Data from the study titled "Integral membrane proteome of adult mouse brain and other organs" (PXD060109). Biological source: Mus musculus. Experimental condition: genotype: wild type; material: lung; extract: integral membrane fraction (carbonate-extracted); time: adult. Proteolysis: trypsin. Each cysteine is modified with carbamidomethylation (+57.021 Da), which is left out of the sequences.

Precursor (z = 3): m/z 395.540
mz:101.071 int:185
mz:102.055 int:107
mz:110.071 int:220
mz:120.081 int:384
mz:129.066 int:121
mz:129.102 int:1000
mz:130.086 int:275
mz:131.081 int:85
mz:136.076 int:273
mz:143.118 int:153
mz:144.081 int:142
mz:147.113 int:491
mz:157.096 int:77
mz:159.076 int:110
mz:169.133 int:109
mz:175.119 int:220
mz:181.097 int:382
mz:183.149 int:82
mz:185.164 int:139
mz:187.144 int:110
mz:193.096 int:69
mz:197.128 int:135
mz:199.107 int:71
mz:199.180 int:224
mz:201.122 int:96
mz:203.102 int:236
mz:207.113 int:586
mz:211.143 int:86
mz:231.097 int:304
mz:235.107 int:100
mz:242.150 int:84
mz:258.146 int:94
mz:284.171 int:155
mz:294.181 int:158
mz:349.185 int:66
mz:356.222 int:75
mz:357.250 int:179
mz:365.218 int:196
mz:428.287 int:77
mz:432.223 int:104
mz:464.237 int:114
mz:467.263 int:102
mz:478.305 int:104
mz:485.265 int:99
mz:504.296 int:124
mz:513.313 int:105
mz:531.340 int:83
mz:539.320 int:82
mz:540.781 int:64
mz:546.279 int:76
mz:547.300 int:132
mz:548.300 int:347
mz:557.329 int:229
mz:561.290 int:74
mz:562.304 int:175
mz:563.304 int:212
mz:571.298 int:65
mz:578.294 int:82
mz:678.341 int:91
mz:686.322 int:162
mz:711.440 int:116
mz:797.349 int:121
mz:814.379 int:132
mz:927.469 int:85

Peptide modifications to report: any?
Negative.

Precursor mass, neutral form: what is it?
1183.598 Da, which is the difference m/z − 1.00728 multiplied by 3.

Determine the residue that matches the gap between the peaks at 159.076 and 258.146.
Here the gap is 99.070, a match for valine (V) with its residue mass of 99.068.

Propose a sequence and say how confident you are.
1. TGVIQDTWHK (near certain, 99%)

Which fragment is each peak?
129.102 [y1-H2O+], 147.113 [y1+], 130.086 [y1-NH3+], 110.071 [immonium H], 101.071 [immonium Q], 686.322 [y5+], 284.171 [y2+], 814.379 [y6+], 797.349 [y6-NH3+], 464.237 [y7++], 159.076 [b2+], 258.146 [b3+], 927.469 [y7+], 131.081 [a2+], 571.298 [y4+]
Likely interfering peptide: KGYTQQLAFK, 3+, precursor 395.22. Ions: 294.181 [y2+], 349.185 [b3+], 365.218 [y3+], 478.305 [y4+], 578.294 [b5+]